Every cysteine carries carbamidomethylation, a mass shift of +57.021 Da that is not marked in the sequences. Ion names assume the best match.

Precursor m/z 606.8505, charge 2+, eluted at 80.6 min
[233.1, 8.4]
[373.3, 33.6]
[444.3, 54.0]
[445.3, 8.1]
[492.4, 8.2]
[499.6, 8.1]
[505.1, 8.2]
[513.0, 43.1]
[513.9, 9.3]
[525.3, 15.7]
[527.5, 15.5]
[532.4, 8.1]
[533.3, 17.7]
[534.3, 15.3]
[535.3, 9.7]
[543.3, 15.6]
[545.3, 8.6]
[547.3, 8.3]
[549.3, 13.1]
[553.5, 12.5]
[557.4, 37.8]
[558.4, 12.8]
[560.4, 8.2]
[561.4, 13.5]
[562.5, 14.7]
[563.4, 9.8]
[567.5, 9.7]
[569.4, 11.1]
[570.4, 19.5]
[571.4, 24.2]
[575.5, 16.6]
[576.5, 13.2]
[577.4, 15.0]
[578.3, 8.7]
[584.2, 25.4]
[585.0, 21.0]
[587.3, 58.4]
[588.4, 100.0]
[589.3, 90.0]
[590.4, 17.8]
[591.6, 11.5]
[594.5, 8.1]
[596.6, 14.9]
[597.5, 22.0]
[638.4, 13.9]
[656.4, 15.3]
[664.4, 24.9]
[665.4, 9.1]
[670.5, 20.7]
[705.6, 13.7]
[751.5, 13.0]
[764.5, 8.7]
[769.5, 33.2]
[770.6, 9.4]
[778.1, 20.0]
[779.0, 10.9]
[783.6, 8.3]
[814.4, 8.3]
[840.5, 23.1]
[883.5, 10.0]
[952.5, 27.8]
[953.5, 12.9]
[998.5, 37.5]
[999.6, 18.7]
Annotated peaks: -
Peptide matches: unassigned
Observed mass: 1211.686 Da

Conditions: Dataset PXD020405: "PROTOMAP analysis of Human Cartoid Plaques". Species sampled: Homo sapiens. The study compares the proteome of ruptured (ulcerated) regions of human carotid atherosclerotic plaques with stable plaque tissue from the same specimens, using the PROTOMAP approach. Sample details: material: carotid atherosclerotic plaque tissue; clinical group: carotid atherosclerosis; method: SDS-PAGE in-gel tryptic digest, label-free LC-MS/MS; fraction: gel band 11. The protease used was trypsin. The peptide ions were fragmented by CID. Expect fragment mass errors of up to 0.5 m/z.